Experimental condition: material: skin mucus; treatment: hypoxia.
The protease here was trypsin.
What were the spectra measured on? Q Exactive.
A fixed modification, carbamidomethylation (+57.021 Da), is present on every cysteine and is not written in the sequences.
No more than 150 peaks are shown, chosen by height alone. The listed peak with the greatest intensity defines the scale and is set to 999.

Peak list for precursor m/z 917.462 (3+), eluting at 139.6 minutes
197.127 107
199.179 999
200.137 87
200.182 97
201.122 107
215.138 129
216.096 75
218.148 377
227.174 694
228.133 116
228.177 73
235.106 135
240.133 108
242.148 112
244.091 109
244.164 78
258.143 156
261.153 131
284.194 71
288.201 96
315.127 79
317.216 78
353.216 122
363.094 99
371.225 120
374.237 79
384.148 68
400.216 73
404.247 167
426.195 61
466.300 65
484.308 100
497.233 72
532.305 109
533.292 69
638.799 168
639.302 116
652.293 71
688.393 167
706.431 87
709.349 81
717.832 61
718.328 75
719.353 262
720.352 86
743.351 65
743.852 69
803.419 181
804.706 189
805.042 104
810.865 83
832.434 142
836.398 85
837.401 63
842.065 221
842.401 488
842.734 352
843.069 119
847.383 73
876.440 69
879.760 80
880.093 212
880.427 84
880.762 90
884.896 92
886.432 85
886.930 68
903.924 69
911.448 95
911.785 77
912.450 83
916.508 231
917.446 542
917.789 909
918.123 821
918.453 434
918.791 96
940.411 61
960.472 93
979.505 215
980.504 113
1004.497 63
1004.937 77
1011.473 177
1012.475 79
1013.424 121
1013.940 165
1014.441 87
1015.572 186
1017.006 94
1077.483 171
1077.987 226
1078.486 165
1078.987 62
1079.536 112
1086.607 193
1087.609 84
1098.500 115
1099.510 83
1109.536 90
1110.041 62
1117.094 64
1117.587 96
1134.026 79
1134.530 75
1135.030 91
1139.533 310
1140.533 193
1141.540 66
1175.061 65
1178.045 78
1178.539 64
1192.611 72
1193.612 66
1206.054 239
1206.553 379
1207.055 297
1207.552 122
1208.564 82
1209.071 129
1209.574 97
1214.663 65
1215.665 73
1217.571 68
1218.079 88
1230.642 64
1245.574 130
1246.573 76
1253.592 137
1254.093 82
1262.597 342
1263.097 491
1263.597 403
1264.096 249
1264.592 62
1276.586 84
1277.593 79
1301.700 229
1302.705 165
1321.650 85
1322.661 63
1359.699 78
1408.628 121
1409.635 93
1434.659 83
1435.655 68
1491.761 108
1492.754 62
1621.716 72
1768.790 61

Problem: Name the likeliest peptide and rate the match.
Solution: IIIGSLKEEFGEGTHCFIGEESVAK
Assignment confidence: almost certain
Other possibilities: none close

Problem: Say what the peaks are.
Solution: {"199.179": "a2+", "200.137": "y2-H2O+", "200.182": "a2+ iso1", "201.122": "y2-NH3+", "218.148": "y2+", "227.174": "b2+", "228.177": "b2+ iso1", "244.091": "internal GEG", "258.143": "y5-H2O++", "284.194": "internal IIG", "317.216": "y3+", "353.216": "internal LKE-H2O", "371.225": "internal LKE", "404.247": "y4+", "466.300": "b5-H2O+", "484.308": "b5+", "533.292": "y5+", "638.799": "y11++", "639.302": "y11++ iso1", "717.832": "y13++", "718.328": "y13++ iso1", "719.353": "y7+", "720.352": "y7+ iso1", "810.865": "y15++", "832.434": "y8+", "842.065": "y23+++", "842.401": "y23+++ iso1", "842.734": "y23+++ iso2", "843.069": "y23+++ iso3", "879.760": "y24+++", "880.093": "y24+++ iso1", "880.427": "y24+++ iso2", "880.762": "y24+++ iso3", "886.432": "b16++", "886.930": "b16++ iso1", "911.448": "prec-H2O+++", "911.785": "prec-H2O+++ iso1", "940.411": "y17-NH3++", "979.505": "y9+", "980.504": "y9+ iso1", "1077.483": "y19++", "1077.987": "y19++ iso1", "1078.486": "y19++ iso2", "1078.987": "y19++ iso3", "1109.536": "b20++", "1110.041": "b20++ iso1", "1134.026": "y20++", "1134.530": "y20++ iso1", "1135.030": "y20++ iso2", "1139.533": "y10+", "1140.533": "y10+ iso1", "1141.540": "y10+ iso2", "1206.054": "y22++", "1206.553": "y22++ iso1", "1207.055": "y22++ iso2", "1207.552": "y22++ iso3", "1217.571": "b22++", "1218.079": "b22++ iso1", "1253.592": "y23-H2O++", "1254.093": "y23-H2O++ iso1", "1262.597": "y23++", "1263.097": "y23++ iso1", "1263.597": "y23++ iso2", "1264.096": "y23++ iso3", "1276.586": "y11+", "1277.593": "y11+ iso1", "1434.659": "y13+", "1435.655": "y13+ iso1"}